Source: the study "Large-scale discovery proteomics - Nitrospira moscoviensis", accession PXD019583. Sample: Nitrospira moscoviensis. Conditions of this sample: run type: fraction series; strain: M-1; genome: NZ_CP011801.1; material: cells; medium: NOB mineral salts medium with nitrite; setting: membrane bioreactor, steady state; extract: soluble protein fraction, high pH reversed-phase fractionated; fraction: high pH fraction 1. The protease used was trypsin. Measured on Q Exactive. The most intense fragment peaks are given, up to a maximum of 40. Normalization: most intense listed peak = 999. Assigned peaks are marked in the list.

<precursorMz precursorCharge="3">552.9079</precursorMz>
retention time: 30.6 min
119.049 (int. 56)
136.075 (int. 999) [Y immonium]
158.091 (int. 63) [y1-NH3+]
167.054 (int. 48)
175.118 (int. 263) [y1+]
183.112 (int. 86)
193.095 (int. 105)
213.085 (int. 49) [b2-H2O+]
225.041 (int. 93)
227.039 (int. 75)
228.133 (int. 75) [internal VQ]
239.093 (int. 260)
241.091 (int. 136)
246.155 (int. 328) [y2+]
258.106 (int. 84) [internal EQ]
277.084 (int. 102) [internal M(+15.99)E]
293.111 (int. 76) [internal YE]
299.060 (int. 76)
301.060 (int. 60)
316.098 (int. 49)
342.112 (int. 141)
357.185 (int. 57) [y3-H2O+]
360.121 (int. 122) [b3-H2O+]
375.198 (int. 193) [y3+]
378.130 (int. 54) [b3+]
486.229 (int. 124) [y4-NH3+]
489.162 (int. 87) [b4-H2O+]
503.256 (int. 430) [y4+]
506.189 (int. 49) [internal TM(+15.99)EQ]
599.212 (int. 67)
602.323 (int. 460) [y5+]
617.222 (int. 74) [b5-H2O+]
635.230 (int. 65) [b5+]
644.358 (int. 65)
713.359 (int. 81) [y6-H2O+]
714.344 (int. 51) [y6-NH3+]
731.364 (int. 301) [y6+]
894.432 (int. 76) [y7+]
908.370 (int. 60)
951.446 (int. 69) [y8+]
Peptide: ETM(+15.99)EQAGYEVQEAR (0.99)
Modifications: oxidation on M3
Theoretical neutral mass: 1655.7097 Da
Precursor mass error: -4.7 ppm
Matched intensity: 76%
Bonds covered: 10 of 13
Protein: Signal transduction response regulator, receiver domain (NITMOv2_0172, A0A0K2G7M4)
Taxon: Nitrospira moscoviensis
Residues the ladder does not order: E1-M3, E4-Q5